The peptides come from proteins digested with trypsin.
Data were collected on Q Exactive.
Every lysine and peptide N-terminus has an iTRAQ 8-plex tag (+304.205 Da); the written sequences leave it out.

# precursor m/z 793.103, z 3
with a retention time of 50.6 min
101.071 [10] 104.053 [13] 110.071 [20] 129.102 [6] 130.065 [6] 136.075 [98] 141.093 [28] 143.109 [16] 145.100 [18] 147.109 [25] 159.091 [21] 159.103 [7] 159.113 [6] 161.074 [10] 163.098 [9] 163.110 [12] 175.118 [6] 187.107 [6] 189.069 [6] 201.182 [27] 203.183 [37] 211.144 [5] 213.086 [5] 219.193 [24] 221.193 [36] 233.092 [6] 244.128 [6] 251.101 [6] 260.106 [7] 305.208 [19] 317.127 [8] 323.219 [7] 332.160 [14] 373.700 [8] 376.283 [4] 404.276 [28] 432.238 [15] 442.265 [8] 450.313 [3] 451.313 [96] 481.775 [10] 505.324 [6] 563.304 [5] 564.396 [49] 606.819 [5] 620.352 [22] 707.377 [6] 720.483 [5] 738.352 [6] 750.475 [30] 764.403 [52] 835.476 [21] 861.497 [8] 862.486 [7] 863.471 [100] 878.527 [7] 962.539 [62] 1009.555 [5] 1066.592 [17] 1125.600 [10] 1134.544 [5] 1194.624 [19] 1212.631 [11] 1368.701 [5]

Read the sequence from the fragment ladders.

The precursor appears at m/z 793.103 with charge 3+; its neutral mass is 2376.287 Da.

Starting from water plus a proton (19.018), the y series reads from the C-terminus:
y1 451.313: +432.295 = K(+304.21)
y2 564.396: +113.083 = L/I
y3 750.475: +186.079 = W
y4 878.527: +128.052 = Q
y6 1066.592: +188.065 = a gap (could be G + M, or S + T, in either order)
Subtracting the last y ion from MH+: 1310.70 = a stretch that the mass alone does not identify

Reading the b ions from the N-terminus, with a proton (1.007) as the start:
b1 404.276: +403.269 = V with the terminal +304.21
b2 505.324: +101.048 = T
b3 620.352: +115.028 = D
b4 707.377: +87.025 = S
b5 764.403: +57.026 = G
b6 863.471: +99.068 = V
b7 962.539: +99.068 = V
b8 1125.600: +163.061 = Y
b9 1212.631: +87.031 = S

Across the two ladders, b 1212.631 to the complement of y 1066.592: 99.08 = V

Together the steps give VTDSGVVYSV(188.065 Da)QWLK, with each open stretch written as its mass. L stands for leucine or isoleucine, which have the same mass.

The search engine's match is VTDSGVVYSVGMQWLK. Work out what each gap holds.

188.065 = GM (calculated 188.062)
The whole peptide comes to 2376.297 Da, against 2376.287 measured.

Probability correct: 99%
Assigned peaks:
863.47 b6
136.08 immonium Y
451.31 y1
962.54 b7
764.40 b5
564.40 y2
750.48 y3
404.28 b1
620.35 b3
159.09 immonium W
835.48 a6
1194.62 b9-H2O
305.21 cleaved tag
1066.59 y6
104.05 immonium M
1212.63 b9
101.07 immonium Q
161.07 internal-GM-CO
1125.60 b8
861.50 y4-NH3
317.13 internal-GMQ
260.11 internal-MQ
878.53 y4
233.09 internal-YS-H2O
244.13 internal-SGV
159.11 internal-SV-CO
707.38 b4
189.07 internal-GM
251.10 internal-YS
187.11 internal-SV
505.32 b2
376.28 a1